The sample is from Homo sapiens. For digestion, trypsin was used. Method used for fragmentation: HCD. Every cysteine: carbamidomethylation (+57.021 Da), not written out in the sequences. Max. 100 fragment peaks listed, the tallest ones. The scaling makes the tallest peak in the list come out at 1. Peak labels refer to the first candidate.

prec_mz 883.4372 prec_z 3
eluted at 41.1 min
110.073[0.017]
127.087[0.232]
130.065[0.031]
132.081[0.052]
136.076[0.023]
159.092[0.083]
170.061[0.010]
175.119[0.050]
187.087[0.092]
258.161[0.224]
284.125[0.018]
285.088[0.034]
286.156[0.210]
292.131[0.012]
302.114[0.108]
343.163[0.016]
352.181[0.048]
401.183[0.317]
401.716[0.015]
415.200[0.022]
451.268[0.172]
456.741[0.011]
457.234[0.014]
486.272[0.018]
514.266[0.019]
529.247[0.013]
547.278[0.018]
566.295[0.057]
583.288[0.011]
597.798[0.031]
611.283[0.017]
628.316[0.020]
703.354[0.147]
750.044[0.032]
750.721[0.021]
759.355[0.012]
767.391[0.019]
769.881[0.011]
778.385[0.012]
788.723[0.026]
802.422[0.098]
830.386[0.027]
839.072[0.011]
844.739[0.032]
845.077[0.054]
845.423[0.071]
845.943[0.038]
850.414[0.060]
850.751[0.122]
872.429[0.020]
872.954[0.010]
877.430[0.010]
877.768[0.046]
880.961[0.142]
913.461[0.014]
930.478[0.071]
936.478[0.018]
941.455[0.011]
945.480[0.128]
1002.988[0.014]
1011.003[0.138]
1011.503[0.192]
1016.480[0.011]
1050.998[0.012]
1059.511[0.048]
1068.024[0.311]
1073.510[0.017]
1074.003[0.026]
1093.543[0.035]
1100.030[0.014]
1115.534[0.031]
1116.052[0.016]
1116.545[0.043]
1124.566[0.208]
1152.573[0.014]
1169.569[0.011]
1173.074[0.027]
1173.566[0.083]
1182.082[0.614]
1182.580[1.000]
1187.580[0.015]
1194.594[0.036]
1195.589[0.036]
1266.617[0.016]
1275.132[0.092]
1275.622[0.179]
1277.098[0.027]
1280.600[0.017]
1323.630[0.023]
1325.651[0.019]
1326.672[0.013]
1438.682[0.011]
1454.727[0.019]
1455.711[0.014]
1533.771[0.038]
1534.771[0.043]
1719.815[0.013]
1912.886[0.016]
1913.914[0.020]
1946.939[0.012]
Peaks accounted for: y1 +R 175.119, y3 +YL 451.268, y4 +D 566.295, y5 +H 703.354, y5++ 352.181, y6 +V 802.422, y6++ 401.716, y7 +Q 930.478, y8 +Y 1093.543, y8++ 547.278, y9 +T 1194.594, y9++ 597.798, y10 +E 1323.630, y12 +PI 1533.771, y12++ 767.391, y14++ +AR 880.961, y15++ +E 945.480, y16++ +M 1011.003, y17++ +N 1068.024, y18++ +L 1124.566, y18+++ 750.044, y19++ +D 1182.082, y20++ +W 1275.132, y20+++ 850.414, b2 +VW 286.156, b3 +D 401.183, b4 +L 514.266, b5 +N 628.316, b6 +M 759.355, b9 +EAR 1115.534, b12 +PIE 1454.727, b13++ +T 778.385, y7-NH3 913.461, y7-H2O++ 456.741, y7-NH3++ 457.234, y15-H2O++ 936.478, y17-NH3++ 1059.511, y18-NH3++ 1116.052, y19-H2O++ 1173.074, y19-NH3++ 1173.566, y20-NH3++ 1266.617, b5-NH3 611.283, a2 258.161, a4 486.272, prec-H2O+++ 877.430, prec-NH3+++ 877.768, YQ internal 292.131, WD internal 302.114, DLN internal 343.163, WDL internal 415.200, immonium H 110.073, immonium Y 136.076, immonium W 159.092, y20+++ isotope 850.751, y16++ isotope 1011.503, b9 isotope 1116.545, y19++ isotope 1182.580, y9 isotope 1195.589, y12 isotope 1534.771
Best hit: VWDLNMEARPIETYQVHDYLR
Posterior probability: 99%
Also possible: none close
Chemical formula: C119H178N32O35S; Monoisotopic mass: 2647.2853 Da; Mass error: +1.7 ppm; Cleavages seen: 17 of 20; From protein: Serine/threonine-protein phosphatase 2A 55 kDa regulatory subunit B gamma isoform (PPP2R2C, Q9Y2T4); Precursor neutral mass: 2647.290 Da; Order not shown by the fragments: A8-R9, P10-I11, Y19-L20